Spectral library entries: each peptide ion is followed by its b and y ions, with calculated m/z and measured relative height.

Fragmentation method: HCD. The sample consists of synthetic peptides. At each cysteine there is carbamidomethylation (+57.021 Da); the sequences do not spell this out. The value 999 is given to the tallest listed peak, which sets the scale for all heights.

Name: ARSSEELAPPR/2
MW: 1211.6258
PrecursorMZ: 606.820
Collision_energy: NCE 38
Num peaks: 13
175.119 979 y1
228.146 154 b2
272.172 176 y2
369.224 617 y3
440.262 372 y4
531.252 193 b5
553.346 365 y5
660.295 412 b6
682.388 326 y6
773.379 415 b7
844.416 999 b8
898.463 255 y8
985.495 597 y9

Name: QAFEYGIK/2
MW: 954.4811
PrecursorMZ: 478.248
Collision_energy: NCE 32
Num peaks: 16
147.113 677 y1
200.103 100 b2
240.644 3 y4²⁺
260.197 156 y2
317.218 495 y3
347.171 26 b3
378.700 121 y6²⁺
414.219 3 y7²⁺
476.214 4 b4
480.282 999 y4
609.324 552 y5
639.277 2 b5
696.299 5 b6
756.393 517 y6
809.383 15 b7
827.430 128 y7

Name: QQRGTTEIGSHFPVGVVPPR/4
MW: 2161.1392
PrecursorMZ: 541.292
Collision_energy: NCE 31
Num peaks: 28
175.119 200 y1
185.116 129 y3²⁺
234.650 52 y4²⁺
272.172 98 y2
369.224 999 y3
401.196 53 b7²⁺
410.756 79 y8²⁺
468.293 393 y4
486.249 21 b9²⁺
567.361 45 y5
571.295 17 b5
598.294 260 b11²⁺
624.383 437 y6
624.846 51 y12²⁺
671.829 472 b12²⁺
672.342 319 b6
681.388 49 y13²⁺
720.355 55 b13²⁺
723.451 58 y7
769.889 68 b14²⁺
798.400 379 b15²⁺
801.385 111 b7
820.504 351 y8
847.934 166 b16²⁺
914.469 19 b8
967.572 21 y9
1058.522 59 b10
1342.650 19 b12

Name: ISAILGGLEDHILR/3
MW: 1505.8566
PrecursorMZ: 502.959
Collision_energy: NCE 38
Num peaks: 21
175.119 365 y1
201.123 280 b2
269.677 70 y4²⁺
272.160 442 b3
288.203 207 y2
327.190 90 y5²⁺
385.245 43 b4
391.711 95 y6²⁺
401.287 186 y3
448.253 125 y7²⁺
476.764 198 y8²⁺
505.275 616 y9²⁺
538.346 819 y4
561.817 225 y10²⁺
612.372 51 b7
653.373 443 y5
782.416 480 y6
895.500 108 y7
952.521 263 y8
1009.543 999 y9
1122.627 392 y10

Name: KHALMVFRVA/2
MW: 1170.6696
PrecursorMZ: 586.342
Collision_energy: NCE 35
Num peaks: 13
189.123 31 y2
266.161 206 b2
337.198 91 b3
345.224 34 y3
450.282 43 b4
492.293 96 y4
522.295 395 y9²⁺
541.818 20 b9²⁺
591.361 130 y5
722.402 308 y6
835.486 566 y7
906.523 999 y8
1043.582 181 y9

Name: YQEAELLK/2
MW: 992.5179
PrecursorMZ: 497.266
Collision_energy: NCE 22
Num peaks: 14
147.113 62 y1
260.197 31 y2
292.129 533 b2
373.281 34 y3
415.735 105 y7²⁺
421.172 69 b3
492.209 11 b4
502.324 29 y4
573.361 161 y5
621.251 12 b5
702.403 999 y6
734.336 21 b6
830.462 132 y7
847.420 25 b7

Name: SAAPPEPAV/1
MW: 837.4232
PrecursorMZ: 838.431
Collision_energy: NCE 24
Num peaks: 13
189.123 2 y2
230.114 6 b3
286.176 36 y3
327.166 26 b4
415.219 1 y4
424.219 9 b5
512.271 28 y5
553.262 234 b6
609.324 999 y6
650.314 8 b7
680.361 139 y7
721.352 41 b8
751.398 1 y8